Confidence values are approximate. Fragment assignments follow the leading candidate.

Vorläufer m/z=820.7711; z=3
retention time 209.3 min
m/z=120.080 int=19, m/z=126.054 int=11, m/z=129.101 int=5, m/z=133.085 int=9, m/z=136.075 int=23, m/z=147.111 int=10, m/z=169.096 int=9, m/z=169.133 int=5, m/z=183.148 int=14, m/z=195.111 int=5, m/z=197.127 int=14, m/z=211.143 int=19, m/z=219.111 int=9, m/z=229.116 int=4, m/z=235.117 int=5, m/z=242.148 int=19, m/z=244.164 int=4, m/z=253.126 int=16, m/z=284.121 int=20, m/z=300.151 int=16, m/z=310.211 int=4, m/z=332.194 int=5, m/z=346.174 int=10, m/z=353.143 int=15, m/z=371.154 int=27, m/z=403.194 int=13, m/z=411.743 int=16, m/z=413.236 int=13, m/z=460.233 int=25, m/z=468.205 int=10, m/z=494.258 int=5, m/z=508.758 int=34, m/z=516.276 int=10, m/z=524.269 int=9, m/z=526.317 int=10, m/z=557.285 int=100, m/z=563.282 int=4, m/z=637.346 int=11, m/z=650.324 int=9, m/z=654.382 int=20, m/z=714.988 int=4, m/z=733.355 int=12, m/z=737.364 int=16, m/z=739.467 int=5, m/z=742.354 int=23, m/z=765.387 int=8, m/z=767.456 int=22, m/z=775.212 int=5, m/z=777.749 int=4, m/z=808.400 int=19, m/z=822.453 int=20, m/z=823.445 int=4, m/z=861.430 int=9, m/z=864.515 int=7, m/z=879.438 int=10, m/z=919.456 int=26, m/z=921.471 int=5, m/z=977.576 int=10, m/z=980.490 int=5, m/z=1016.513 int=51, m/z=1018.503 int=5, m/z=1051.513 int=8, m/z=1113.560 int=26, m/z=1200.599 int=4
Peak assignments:
- y2, 253.126
- y9, 919.456
- y9 2+, 460.233
- y10, 1016.513
- y10 2+, 508.758
- y11, 1113.560
- y11 2+, 557.285
- y12, 1200.599
- y15 2+, 742.354
- b2, 242.148
- b6, 654.382
- b7, 767.456
- b8, 864.515
- b9, 977.576
- y2-H2O, 235.117
- y8-NH3 2+, 403.194
- y15-H2O 2+, 733.355
- b5-NH3, 524.269
- b6-NH3, 637.346
- a7, 739.467
- internal PA, 169.096
- internal IP-CO, 183.148
- internal PP, 195.111
- internal IP, 211.143
- internal PAD, 284.121
- internal LGE, 300.151
- internal PADS, 371.154
- internal LGEL, 413.236
- internal PADSP, 468.205
- internal PIPAD, 494.258
ID: LQLGELIPIPADSPPPPALSSNPH (probable, 90%)
Monoisotopic mass: 2459.3060 Da; Precursor mass error: -5.9 ppm; Explained intensity: 64%; Cleavages seen: 10 of 23; Source protein: Collagen alpha-1(XV) chain (COL15A1, P39059); Protein positions: 1176-1199; Organism: Homo sapiens; Measured neutral mass: 2459.291 Da; Residues the ladder does not order: L1-Q2, L3-L6, P10-D12, P16-N22, P23-H24

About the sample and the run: The sample under study is from Homo sapiens. Conditions of this sample: material: colorectal tissue, microdissected cells (FFPE); clinical group: adenoma. Peptides were fragmented with HCD.